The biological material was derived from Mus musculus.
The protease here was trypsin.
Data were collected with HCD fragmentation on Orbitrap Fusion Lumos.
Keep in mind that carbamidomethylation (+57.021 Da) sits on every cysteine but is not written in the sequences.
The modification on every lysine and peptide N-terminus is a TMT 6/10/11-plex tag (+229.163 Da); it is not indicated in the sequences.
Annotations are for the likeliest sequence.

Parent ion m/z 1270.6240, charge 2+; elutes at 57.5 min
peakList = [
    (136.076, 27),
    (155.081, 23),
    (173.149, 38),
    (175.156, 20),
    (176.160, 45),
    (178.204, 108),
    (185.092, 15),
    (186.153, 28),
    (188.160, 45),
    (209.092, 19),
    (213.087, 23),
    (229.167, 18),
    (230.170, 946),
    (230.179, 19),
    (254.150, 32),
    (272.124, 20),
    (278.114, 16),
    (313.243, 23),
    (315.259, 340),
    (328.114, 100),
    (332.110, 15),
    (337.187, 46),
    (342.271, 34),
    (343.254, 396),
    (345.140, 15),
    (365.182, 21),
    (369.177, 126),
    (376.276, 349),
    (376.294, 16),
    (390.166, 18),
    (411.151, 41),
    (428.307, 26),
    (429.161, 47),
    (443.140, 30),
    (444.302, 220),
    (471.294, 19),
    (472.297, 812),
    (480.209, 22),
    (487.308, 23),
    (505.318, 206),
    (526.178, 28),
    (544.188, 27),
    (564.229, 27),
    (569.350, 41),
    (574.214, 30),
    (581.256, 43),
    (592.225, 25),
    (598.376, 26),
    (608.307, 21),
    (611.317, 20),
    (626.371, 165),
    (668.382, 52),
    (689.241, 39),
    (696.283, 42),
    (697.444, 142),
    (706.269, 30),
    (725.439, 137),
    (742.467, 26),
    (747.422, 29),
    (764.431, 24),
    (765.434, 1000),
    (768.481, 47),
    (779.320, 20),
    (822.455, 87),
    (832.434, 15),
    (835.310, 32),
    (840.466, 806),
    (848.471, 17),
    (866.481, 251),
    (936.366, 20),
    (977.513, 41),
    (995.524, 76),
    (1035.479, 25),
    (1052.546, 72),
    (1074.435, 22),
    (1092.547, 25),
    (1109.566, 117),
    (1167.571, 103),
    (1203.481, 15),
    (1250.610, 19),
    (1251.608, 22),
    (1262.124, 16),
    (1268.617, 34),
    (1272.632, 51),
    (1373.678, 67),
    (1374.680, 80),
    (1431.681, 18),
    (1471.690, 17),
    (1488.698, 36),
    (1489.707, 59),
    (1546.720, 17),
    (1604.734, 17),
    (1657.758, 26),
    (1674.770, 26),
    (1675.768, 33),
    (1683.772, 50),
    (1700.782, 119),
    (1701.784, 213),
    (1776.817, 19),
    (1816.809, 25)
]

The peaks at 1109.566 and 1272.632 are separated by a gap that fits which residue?
Observed difference: 163.066. Matching residue: tyrosine (Y). Residue mass: 163.063.

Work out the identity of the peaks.
376.276 -> y1 +K; 505.318 -> y2 +E; 668.382 -> y3 +Y; 765.434 -> y4 +P; 866.481 -> y5 +T; 995.524 -> y6 +E; 1109.566 -> y7 +N; 1272.632 -> y8 +Y; 1373.678 -> y9 +T; 1488.698 -> y10 +D; 1700.782 -> y12 +PD; 343.254 -> b1 +I; 472.297 -> b2 +E; 569.350 -> b3 +P; 626.371 -> b4 +G; 725.439 -> b5 +V; 840.466 -> b6 +D; 1052.546 -> b8 +PD; 1167.571 -> b9 +D; 1268.617 -> b10 +T; 1431.681 -> b11 +Y; 1674.770 -> b13 +NE; 487.308 -> y2-H2O; 747.422 -> y4-H2O; 848.471 -> y5-H2O; 977.513 -> y6-H2O; 1092.547 -> y7-NH3; 1471.690 -> y10-NH3; 1683.772 -> y12-NH3; 822.455 -> b6-H2O; 1250.610 -> b10-H2O; 315.259 -> a1; 444.302 -> a2; 598.376 -> a4; 697.444 -> a5; 155.081 -> PG internal; 185.092 -> DP-CO internal; 213.087 -> DP internal; 254.150 -> PGV internal; 272.124 -> GVD internal; 278.114 -> YN internal; 328.114 -> DPD internal; 332.110 -> DDT internal; 345.140 -> NET internal; 369.177 -> PGVD internal; 390.166 -> PYE internal; 429.161 -> PDDT internal; 443.140 -> DPDD internal; 581.256 -> PGVDPD internal; 592.225 -> PDDTY internal; 706.269 -> PDDTYN internal; 136.076 -> imm. Y; 230.170 -> whole tag; 1251.608 -> b10-H2O M+1; 1374.680 -> y9 M+1; 1489.707 -> y10 M+1; 1675.768 -> b13 M+1; 1701.784 -> y12 M+1

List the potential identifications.
IEPGVDPDDTYNETPYEK
Confidence: very strong, 99%

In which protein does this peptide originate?
Aminopeptidase B (Rnpep, Q8VCT3), residues 399 to 416.